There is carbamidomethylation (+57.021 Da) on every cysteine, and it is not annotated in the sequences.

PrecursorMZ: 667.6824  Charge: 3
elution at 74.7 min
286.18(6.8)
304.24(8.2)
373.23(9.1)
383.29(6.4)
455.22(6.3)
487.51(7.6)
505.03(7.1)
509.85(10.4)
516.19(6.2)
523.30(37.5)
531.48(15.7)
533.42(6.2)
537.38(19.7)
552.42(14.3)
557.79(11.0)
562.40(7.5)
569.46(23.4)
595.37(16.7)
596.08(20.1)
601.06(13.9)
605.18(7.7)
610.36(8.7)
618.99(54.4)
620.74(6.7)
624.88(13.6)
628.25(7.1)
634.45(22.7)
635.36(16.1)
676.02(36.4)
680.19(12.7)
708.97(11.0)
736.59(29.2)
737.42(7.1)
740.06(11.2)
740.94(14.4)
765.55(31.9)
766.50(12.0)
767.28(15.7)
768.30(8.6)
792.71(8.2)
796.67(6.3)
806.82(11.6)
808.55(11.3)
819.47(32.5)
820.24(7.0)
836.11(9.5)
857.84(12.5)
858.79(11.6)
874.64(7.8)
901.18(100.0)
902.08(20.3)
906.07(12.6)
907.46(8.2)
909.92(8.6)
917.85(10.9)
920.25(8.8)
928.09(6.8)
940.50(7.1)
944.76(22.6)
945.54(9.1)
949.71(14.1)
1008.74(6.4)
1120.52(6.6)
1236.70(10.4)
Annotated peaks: 523.30 = y4, 765.55 = y6, 383.29 = y6 2+, 736.59 = y12 2+, 857.84 = y14 2+, 901.18 = y15 2+, 944.76 = y16 2+, 1008.74 = b9, 505.03 = b9 2+, 569.46 = b10 2+, 1236.70 = b11, 618.99 = b11 2+, 740.06 = b13 2+, 928.09 = b16 2+, 286.18 = y2-NH3, 552.42 = y9-H2O 2+, 1120.52 = b10-NH3, 766.50 = y6 13C
Best match: LSSELNHVQEVLEGYK[Formyl]K
Certainty: very likely
Error: +1.9 ppm; Matched intensity: 42%; Bonds covered: 9 of 16; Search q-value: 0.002; Order taken from the database: E4-L5, N6-Q9, L12-E13, G14-K16

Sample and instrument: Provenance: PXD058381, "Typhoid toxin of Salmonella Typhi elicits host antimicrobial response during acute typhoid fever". Source species: Homo sapiens. Digestion was done with trypsin. Instrument: LTQ Orbitrap Elite, CID. Low-resolution MS/MS; allow 0.5 m/z on fragment masses.